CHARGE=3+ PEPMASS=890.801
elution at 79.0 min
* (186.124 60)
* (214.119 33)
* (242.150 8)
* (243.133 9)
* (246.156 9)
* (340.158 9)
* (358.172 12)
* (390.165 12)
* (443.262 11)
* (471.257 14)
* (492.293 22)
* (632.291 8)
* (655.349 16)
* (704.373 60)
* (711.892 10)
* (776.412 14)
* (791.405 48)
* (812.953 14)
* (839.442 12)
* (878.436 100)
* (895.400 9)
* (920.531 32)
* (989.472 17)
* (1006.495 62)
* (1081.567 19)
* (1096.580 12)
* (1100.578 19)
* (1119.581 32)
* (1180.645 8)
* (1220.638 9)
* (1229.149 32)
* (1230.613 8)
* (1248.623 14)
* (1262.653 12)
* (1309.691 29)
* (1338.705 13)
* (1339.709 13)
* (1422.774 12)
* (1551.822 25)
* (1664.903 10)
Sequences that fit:
- NVSGIPRPVPYELELQSSPDFVAR	near certain, 99%
PTMs: none | Theoretical neutral mass: 2669.3813 Da | Matched intensity: 88% | Bond coverage: 14 of 23 | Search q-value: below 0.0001 | Source protein: Amino acid/amide ABC transporter membrane protein 2, HAAT family (Pden_3928, A1B900) | Precursor neutral mass: 2669.381 Da
Explained peaks: 186.12 = a2; 214.12 = b2; 242.15 = int LQ; 243.13 = int EL; 246.16 = y2; 340.16 = b4-H2O; 358.17 = b4; 390.17 = int PYE; 443.26 = a5; 471.26 = b5; 492.29 = y4; 632.29 = int PYELE; 655.35 = b12^2; 704.37 = y6; 711.89 = b13^2; 776.41 = b14^2; 791.41 = y7; 878.44 = y8; 920.53 = b9; 989.47 = y9-NH3; 1006.50 = y9; 1100.58 = y19^2; 1119.58 = y10; 1180.65 = b11; 1220.64 = y22-NH3^2; 1229.15 = y22^2; 1230.61 = y11-H2O; 1248.62 = y11; 1309.69 = b12; 1422.77 = b13; 1551.82 = b14; 1664.90 = b15

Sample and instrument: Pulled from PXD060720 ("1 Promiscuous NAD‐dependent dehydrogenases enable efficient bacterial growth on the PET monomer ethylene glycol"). This sample is of Paracoccus denitrificans SD1 origin. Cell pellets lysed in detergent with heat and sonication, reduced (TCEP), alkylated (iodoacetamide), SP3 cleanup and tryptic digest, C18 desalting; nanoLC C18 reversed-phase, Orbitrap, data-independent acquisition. Sample conditions: material: cells. Digestion enzyme: trypsin. Mass spectrometer Orbitrap Exploris 480, fragmentation HCD.